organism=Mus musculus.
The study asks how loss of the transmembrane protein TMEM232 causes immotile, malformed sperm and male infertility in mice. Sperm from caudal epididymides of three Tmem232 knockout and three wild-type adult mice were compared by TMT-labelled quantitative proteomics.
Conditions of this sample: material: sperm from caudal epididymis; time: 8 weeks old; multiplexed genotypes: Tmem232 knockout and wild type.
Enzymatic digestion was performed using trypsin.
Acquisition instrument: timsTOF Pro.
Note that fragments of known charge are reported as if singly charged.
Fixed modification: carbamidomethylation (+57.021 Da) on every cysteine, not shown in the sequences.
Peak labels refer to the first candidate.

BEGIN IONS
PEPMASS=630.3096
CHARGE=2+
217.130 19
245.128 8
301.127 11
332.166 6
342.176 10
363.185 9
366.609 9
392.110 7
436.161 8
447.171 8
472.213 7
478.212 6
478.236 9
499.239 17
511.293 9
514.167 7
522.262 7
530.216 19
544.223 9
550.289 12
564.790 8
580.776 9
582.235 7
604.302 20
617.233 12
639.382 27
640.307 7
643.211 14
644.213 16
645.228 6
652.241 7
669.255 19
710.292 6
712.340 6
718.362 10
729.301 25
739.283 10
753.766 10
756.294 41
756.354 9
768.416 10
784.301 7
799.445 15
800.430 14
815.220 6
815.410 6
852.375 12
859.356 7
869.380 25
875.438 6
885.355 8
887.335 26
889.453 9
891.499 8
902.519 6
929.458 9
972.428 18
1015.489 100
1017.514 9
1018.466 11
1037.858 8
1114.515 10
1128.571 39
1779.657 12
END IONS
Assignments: 639.382 -> y5, 768.416 -> y6, 1015.489 -> y8, 1128.571 -> y9, 564.790 -> y9^2, 245.128 -> b2, 332.166 -> b3, 887.335 -> b7, 499.239 -> y8-H2O^2, 514.167 -> internal-SCEH
Rank 1: MLSCEHELLK
Est. probability: 99%
Modified residues: only the fixed ones | Chemical formula: C53H90N14O17S2 | Calculated mass: 1258.6050 Da | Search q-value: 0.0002 | From protein: Cysteine-rich secretory protein 1 (Crisp1, Q03401) | Residues: 221-230 | Protein's organism: Mus musculus | Precursor neutral mass: 1258.605 Da | Stretches of unproven order: H6-E7, L8-K10